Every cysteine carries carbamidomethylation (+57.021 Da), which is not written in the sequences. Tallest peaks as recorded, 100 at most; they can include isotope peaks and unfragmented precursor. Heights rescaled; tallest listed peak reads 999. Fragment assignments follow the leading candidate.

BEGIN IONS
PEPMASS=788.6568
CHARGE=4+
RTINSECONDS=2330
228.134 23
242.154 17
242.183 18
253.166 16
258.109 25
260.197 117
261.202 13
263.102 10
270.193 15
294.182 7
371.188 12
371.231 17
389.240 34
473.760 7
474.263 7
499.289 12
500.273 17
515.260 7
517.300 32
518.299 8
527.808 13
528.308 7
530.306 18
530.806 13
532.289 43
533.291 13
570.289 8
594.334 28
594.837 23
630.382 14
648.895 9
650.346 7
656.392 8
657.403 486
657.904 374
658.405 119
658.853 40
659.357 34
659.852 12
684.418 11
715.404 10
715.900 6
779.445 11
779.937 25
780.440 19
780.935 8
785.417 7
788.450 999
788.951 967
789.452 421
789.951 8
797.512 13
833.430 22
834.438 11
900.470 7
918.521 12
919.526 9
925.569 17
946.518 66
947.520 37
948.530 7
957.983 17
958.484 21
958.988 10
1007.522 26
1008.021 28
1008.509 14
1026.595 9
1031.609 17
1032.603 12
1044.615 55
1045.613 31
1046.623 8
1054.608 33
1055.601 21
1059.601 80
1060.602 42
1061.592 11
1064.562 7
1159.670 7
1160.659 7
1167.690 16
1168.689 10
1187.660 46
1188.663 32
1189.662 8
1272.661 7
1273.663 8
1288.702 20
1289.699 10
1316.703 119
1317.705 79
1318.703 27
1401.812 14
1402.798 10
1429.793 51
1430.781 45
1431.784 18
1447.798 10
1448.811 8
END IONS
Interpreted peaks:
y2	294.18
y6	779.45
y10	1272.66
y15^2	900.47
y16^2	957.98
y17^2	1007.52
b2	228.13
b5	570.29
y16^2 isotope	958.48
y16^2 2nd isotope	958.99
y17^2 isotope	1008.02
y10 isotope	1273.66
Candidate: ININDLNNNIVDVNNSIHNIEKEDIFK
Confidence in the match: 0.90
Modified residues: none | Chemical formula: C136H219N39O47 | Matched intensity: 3% | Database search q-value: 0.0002 | Neutral mass: 3150.598 Da | Order taken from the database: I1-N2, I3-D5, L6-I10, V13-I17, H18-E21, K22-I25, F26-K27

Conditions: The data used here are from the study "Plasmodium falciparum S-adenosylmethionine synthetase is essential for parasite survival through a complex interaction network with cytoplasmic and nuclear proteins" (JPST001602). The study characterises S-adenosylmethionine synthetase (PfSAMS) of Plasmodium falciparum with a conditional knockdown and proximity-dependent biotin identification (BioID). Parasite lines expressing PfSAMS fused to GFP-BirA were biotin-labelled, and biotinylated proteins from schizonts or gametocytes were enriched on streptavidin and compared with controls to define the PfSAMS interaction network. Conditions of this sample: organism: Plasmodium falciparum; strain: NF54; extract: streptavidin pull-down of biotinylated proteins; method: nanoLC-MS/MS Orbitrap Exploris 480 DDA positive mode. The proteins underwent trypsin digestion. Which fragmentation method? HCD.